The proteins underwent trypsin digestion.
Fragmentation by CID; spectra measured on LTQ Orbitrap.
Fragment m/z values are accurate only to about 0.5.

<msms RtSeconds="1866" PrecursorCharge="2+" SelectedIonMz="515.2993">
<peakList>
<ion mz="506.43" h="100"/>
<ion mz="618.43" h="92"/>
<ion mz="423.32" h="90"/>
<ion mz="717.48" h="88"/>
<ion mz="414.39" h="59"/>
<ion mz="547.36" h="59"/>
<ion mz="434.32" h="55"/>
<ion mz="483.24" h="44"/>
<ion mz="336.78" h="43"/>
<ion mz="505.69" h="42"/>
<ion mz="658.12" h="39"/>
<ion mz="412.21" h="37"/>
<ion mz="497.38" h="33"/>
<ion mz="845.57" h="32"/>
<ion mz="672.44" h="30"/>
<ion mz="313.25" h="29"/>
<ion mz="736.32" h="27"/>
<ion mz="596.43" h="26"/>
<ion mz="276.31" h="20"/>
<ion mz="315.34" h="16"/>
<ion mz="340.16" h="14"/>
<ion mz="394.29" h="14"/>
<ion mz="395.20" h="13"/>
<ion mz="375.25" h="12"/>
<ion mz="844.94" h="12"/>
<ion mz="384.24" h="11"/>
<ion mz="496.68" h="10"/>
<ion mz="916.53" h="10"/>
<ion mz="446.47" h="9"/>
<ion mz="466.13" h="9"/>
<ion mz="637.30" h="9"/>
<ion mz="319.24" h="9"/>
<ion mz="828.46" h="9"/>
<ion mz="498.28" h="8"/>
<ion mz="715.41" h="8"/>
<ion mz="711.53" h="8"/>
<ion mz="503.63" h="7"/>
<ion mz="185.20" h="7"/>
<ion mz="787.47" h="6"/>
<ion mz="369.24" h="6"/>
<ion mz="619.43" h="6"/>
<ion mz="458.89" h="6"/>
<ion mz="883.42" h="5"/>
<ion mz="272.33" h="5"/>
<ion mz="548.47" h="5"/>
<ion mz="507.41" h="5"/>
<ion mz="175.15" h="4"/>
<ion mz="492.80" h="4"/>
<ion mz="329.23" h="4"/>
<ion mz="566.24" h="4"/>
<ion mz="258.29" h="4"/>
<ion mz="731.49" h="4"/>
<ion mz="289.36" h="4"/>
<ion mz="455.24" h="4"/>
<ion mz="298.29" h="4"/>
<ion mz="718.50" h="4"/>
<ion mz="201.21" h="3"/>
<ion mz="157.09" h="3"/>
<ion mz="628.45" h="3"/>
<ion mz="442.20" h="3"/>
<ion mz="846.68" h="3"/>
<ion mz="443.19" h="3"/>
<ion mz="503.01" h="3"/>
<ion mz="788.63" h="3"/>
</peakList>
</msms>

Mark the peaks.
319.24 [y(3) +TAK], 434.32 [y(4) +D], 547.36 [y(5) +I], 618.43 [y(6) +A], 717.48 [y(7) +V], 845.57 [y(8) +Q], 423.32 [y(8)^2], 916.53 [y(9) +A], 458.89 [y(9)^2], 185.20 [b(2) +IA], 313.25 [b(3) +Q], 412.21 [b(4) +V], 483.24 [b(5) +A], 596.43 [b(6) +I], 711.53 [b(7) +D], 883.42 [b(9) +TA], 201.21 [y(2)-NH3], 828.46 [y(8)-NH3], 394.29 [b(4)-H2O], 384.24 [a(4)], 506.43 [p-H2O^2], 548.47 [y(5) M+1], 619.43 [y(6) M+1], 718.50 [y(7) M+1], 846.68 [y(8) M+1]

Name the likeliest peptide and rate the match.
IAQVAIDTAK
Conf.: very strong, 99%
Competing matches: -

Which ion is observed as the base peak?
The signal at m/z 506.43 corresponds to p-H2O^2, namely the whole peptide after loss of water.

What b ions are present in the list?
b2, b3, b4, b5, b6, b7 and b9.

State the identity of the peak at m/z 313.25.
m/z 313.25 is b(3): the first 3 residues (IAQ), charge 1+.